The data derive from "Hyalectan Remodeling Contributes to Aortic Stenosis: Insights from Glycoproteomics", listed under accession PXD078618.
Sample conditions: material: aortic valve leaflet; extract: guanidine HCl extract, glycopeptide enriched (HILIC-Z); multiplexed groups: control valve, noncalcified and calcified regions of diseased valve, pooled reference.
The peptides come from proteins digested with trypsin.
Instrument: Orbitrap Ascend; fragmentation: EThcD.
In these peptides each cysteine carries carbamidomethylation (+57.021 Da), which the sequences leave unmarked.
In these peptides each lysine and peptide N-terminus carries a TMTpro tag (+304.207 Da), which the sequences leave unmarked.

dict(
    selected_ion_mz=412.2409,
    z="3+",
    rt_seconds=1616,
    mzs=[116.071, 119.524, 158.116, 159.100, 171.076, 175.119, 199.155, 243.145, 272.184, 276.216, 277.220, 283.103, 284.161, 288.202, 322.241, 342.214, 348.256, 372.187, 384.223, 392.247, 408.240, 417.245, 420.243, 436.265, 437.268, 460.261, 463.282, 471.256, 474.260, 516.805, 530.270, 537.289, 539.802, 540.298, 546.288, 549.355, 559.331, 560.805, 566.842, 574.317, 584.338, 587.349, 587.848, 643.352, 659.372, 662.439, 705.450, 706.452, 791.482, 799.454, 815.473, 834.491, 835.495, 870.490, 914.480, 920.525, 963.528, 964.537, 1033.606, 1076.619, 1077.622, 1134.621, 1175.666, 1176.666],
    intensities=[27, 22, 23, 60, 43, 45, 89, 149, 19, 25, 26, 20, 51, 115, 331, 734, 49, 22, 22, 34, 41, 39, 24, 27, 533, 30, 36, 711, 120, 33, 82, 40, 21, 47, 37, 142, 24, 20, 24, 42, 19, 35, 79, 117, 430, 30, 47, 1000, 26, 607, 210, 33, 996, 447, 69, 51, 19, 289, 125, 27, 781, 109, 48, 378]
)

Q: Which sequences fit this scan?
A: DRIEEIR (near certain, 99%)

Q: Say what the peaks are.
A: 159.100 z1; 175.119 y1; 272.184 z2; 288.202 y2; 392.247 a1; 408.240 y6++; 417.245 y3; 420.243 b1; 437.268 c1; 474.260 b5++; 530.270 z4; 546.288 y4; 643.352 z5; 659.372 y5; 705.450 c3-H; 706.452 c3; 799.454 z6; 815.473 y6; 834.491 c4-H; 835.495 c4; 963.528 c5-H; 964.537 c5; 1076.619 c6-H; 1077.622 c6